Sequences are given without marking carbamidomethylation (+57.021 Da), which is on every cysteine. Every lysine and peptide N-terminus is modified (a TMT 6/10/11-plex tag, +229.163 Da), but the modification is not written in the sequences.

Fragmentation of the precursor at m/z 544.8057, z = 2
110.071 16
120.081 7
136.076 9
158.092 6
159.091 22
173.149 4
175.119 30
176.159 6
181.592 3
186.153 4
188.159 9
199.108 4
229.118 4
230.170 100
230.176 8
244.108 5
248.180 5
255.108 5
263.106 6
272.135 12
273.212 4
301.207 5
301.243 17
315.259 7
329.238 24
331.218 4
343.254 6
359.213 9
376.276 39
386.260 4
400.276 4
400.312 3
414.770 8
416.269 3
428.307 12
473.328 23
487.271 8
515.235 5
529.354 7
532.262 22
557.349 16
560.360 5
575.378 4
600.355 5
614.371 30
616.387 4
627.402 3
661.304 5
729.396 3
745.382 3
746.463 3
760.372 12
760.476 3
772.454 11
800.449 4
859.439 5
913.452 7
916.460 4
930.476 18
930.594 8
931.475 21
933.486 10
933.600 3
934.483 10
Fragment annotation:
ion	m/z
y1	175.119
y4	532.262
y5	661.304
y6	760.372
b1	329.238
b2	428.307
b3	557.349
b4	614.371
b5	800.449
y1-NH3	158.092
y2-NH3	272.135
y4-NH3	515.235
a1	301.243
a2	400.312
a3	529.354
a5	772.454
immonium W	159.091
intact tag	230.170
Suggested sequence: VVEGWNR - 99%
Calculated monoisotopic mass: 1087.5977 Da
Backbone bonds with an ion: 6 of 6
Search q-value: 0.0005
Observed mass: 1087.597 Da
Order not fixed by the main ion series: none

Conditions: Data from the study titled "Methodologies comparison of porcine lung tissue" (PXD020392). Sample species: Sus scrofa domesticus. Digestion was done with trypsin. Instrument: Orbitrap Fusion Lumos (fragmentation by HCD).